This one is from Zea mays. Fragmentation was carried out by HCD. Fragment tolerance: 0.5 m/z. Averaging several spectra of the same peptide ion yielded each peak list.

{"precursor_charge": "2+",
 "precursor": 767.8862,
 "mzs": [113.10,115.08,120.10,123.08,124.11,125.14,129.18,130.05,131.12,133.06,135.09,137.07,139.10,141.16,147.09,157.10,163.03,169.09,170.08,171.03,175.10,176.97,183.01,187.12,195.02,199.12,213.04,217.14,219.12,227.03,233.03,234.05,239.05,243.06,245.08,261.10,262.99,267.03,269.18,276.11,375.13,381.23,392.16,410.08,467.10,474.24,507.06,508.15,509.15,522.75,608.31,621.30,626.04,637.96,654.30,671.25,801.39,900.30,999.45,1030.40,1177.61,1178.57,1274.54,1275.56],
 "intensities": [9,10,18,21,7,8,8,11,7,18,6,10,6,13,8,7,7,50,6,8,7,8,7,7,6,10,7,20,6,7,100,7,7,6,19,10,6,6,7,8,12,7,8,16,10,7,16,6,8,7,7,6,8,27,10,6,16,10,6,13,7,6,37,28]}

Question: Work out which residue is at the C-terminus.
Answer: Lysine, symbol K.

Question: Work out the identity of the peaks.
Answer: {"y1": 147.09, "y2": 276.11, "y3": 375.13, "y4": 474.24, "y5": 621.30, "y8": 1030.40, "y9": 1177.61, "y10": 1274.54, "y10++": 637.96, "b2": 261.10, "y1-NH3": 130.05, "b2-H2O": 243.06, "a2": 233.03, "y9 isotope": 1178.57, "y10 isotope": 1275.56}

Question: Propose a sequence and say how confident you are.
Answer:
1. M[Oxidation]IPFFDFFVVEK, 99%

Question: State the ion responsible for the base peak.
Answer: m/z 233.03 is due to a2, that is, the first 2 residues (MI), charge 1+, minus CO.